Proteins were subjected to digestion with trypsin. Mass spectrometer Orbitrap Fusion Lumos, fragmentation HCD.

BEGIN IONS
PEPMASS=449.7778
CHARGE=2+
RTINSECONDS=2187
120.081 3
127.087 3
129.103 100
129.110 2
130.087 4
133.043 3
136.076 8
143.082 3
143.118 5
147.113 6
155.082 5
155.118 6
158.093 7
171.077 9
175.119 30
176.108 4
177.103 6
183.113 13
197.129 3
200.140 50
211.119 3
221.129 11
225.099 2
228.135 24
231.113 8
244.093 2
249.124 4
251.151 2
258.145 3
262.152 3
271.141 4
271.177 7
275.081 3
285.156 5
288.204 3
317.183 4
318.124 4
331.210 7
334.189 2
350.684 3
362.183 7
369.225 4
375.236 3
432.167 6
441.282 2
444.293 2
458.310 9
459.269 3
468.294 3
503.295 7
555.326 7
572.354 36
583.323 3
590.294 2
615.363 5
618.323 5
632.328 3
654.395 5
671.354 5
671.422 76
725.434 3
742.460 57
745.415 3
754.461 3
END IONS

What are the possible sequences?
[+57.0215]-VAVNGLLR
Certainty: 0.85

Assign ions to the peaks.
129.103 (a1); 158.093 (y1-NH3); 175.119 (y1); 200.140 (a2); 228.135 (b2); 271.141 (internal-VNG); 271.177 (y2-NH3); 285.156 (internal-AVN); 288.204 (y2); 441.282 (y4-NH3); 458.310 (y4); 555.326 (y5-NH3); 572.354 (y5); 654.395 (y6-NH3); 671.422 (y6); 725.434 (y7-NH3); 742.460 (y7)